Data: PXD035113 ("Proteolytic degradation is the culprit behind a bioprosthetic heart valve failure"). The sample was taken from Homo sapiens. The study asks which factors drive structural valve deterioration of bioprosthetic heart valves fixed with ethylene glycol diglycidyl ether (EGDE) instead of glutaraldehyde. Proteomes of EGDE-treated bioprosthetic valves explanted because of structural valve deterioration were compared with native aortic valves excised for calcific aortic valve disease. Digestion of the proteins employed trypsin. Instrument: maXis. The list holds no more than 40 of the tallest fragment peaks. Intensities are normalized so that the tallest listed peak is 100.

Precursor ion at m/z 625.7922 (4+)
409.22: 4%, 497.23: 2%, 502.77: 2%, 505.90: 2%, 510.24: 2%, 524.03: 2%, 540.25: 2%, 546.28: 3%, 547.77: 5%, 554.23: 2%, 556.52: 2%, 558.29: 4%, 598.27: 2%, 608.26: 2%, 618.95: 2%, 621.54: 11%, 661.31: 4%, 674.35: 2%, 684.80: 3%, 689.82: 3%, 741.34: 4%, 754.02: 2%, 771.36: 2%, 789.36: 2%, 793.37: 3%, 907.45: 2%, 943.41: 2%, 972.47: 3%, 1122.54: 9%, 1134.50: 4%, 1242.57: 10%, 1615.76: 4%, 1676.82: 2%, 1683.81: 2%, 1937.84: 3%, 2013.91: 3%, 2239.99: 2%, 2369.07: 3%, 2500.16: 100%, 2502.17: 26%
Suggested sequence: LENDRQQTHMLDVMQDHFSR
Probability correct: 90%
Also possible: none found
Modifications: none
Theoretical neutral mass: 2499.1383 Da
Intensity explained: 63%
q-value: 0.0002
Protein's organism: Homo sapiens
Observed mass: 2499.140 Da
Fragment ions:
y3	409.22
y12 3+	505.90
y8 2+	510.24
y4	546.28
precursor-NH3 4+	621.54
y5	661.31
y11 2+	689.82
b12 2+	741.34
y6-H2O	771.36
y6	789.36
b9	1122.54
y9	1134.50
b16-NH3	1937.84
y18-H2O	2239.99
y19-H2O	2369.07
precursor	2500.16